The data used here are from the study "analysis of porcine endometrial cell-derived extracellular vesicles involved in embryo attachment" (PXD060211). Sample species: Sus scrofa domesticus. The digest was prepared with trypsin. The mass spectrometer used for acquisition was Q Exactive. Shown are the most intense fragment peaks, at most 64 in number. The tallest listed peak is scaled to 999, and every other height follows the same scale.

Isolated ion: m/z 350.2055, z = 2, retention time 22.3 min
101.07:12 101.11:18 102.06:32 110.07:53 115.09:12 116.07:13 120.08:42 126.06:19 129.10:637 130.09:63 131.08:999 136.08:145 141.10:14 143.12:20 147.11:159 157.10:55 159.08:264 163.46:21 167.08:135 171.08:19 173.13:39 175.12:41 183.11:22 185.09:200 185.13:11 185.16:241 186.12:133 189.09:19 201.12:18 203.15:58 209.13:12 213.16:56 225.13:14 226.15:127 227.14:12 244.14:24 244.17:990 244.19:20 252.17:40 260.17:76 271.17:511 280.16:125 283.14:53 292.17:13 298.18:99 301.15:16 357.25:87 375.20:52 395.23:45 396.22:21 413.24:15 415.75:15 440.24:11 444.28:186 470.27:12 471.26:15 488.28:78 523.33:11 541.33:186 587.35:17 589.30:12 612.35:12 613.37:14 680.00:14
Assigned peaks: imm(K) at 101.11; y1-H2O at 129.10; y1-NH3 at 130.09; a2 at 131.08; y1 at 147.11; internal PS-CO at 157.10; b2 at 159.08; internal PS-H2O at 167.08; internal SI-CO at 173.13; internal SI-H2O at 183.11; internal PS at 185.09; internal SI at 201.12; y2-H2O at 226.15; y2-NH3 at 227.14; y2 at 244.17; y5++ at 271.17; y6-NH3++ at 298.18; y3 at 357.25; internal PSIP at 395.23; y4 at 444.28; y5-H2O at 523.33; y5 at 541.33
Peptide matches:
* SAPSIPK (prob. 99%)
Chemical formula: C31H54N8O10
Mass error: +0.2 ppm
Bonds covered: 5 of 6
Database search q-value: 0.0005
Precursor neutral mass: 698.396 Da
Order not shown by the fragments: S1-A2